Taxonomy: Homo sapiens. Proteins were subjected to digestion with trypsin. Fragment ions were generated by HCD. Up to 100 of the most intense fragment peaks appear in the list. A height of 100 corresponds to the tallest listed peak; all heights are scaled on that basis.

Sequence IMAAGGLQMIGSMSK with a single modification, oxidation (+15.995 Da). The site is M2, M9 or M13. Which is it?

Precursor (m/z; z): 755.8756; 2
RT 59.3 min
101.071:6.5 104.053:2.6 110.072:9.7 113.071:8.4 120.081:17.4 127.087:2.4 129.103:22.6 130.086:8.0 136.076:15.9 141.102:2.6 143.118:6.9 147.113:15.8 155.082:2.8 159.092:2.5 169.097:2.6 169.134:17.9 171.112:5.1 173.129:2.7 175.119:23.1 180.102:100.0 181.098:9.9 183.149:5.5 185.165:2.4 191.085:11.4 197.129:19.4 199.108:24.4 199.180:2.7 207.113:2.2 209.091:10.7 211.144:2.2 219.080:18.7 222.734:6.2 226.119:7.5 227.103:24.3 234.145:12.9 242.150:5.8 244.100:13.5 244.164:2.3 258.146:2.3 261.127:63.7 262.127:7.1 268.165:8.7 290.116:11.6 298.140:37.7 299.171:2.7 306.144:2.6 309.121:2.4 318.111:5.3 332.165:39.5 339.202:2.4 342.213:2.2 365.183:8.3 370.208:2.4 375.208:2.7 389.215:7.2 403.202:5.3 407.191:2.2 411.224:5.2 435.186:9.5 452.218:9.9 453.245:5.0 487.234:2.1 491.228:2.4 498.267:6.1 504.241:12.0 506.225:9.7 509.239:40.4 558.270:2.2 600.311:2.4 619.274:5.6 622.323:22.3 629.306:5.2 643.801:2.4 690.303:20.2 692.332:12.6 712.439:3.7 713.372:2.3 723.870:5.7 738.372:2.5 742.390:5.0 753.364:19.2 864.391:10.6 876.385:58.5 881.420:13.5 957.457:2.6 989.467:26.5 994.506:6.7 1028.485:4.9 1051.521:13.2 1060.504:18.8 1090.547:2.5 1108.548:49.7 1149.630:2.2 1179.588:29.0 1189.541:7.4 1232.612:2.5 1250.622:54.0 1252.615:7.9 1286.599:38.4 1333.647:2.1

Localization to M2 is in line with b2 at 261.127, y11 at 1108.548 and y13 at 1250.622; localization to M9 is not. The ion evidence from b2 at 261.127, y11 at 1108.548 and y13 at 1250.622 matches a modified M2 and not a modification on M13. Modified at M2: IM(ox)AAGGLQMIGSMSK.

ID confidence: secure
Annotated peaks:
261.127 → b2
1250.622 → y13
1108.548 → y11
509.239 → y5
332.165 → b3
1179.588 → y12
129.103 → y1-H2O
622.323 → y6
197.129 → b2-CH4SO
753.364 → y7
147.113 → y1
881.420 → y8
1051.521 → y10
234.145 → y2
290.116 → M(ox)AA internal
864.391 → y8-NH3
452.218 → y4
435.186 → y4-NH3
268.165 → b3-CH4SO
365.183 → y3
130.086 → y1-NH3
994.506 → y9
101.071 → Imm-Q
403.202 → b4
453.245 → b6-CH4SO
299.171 → GLQ internal
375.208 → a4
104.053 → Imm-M
1090.547 → y11-H2O
1232.612 → y13-H2O
491.228 → y5-H2O
339.202 → b4-CH4SO
258.146 → IGS internal